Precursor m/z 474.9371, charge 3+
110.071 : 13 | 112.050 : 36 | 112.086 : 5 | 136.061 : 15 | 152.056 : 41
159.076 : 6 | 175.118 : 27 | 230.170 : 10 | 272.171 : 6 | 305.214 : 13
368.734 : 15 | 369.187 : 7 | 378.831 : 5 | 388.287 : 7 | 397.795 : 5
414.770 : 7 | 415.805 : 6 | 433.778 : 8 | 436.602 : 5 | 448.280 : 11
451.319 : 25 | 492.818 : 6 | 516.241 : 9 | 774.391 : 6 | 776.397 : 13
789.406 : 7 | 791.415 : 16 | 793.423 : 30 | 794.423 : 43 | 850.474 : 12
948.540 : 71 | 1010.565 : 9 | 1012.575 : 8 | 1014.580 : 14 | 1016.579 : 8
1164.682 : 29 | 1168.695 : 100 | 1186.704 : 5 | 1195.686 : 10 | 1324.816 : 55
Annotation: nothing assigned
Sequence: none found

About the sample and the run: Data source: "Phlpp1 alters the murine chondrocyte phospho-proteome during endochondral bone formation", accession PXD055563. Origin (species): Mus musculus. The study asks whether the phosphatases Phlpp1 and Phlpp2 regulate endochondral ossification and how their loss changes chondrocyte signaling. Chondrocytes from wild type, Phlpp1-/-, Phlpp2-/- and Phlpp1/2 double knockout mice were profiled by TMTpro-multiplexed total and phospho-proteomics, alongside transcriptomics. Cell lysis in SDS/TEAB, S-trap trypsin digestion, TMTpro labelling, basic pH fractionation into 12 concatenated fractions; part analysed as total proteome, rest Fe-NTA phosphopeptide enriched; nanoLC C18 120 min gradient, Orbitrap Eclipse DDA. Recorded for this sample: material: chondrocytes; extract: phosphopeptide enriched (Fe-NTA); fraction: 01. Digestion protease: trypsin.